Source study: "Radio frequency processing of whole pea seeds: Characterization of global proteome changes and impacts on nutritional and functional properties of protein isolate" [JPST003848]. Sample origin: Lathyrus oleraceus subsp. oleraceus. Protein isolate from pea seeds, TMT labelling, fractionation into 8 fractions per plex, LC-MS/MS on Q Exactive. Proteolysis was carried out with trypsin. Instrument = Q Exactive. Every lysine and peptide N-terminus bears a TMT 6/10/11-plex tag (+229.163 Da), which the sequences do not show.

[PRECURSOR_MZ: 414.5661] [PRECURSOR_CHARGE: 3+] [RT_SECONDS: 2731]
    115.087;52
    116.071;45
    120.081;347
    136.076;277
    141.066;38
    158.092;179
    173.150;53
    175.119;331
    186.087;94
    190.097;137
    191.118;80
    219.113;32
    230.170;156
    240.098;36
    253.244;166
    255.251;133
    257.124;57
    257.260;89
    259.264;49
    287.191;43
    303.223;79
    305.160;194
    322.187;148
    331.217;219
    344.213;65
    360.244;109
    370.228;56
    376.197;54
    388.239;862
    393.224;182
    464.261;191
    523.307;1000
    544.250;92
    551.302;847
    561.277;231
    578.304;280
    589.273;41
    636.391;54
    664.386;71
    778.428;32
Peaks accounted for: {"175.119": "y1 +R", "322.187": "y2 +F", "393.224": "y3 +A", "464.261": "y4 +A", "578.304": "y5 +N", "331.217": "b1 +T", "388.239": "b2 +G", "551.302": "b3 +Y", "664.386": "b4 +I", "778.428": "b5 +N", "158.092": "y1-NH3", "305.160": "y2-NH3", "376.197": "y3-NH3", "561.277": "y5-NH3", "370.228": "b2-H2O", "303.223": "a1", "360.244": "a2", "523.307": "a3", "636.391": "a4", "186.087": "int. NA", "191.118": "int. AF-CO", "219.113": "int. AF", "257.124": "int. NAA", "120.081": "Imm-F", "136.076": "Imm-Y", "230.170": "cleaved tag"}
Top candidate: TGYINAAFR
Match confidence: 0.99
Elemental formula: C54[13C]4H89N14[15N]O15
Precursor mass error: -0.2 ppm
Matched intensity: 86%
Precursor neutral mass: 1240.676 Da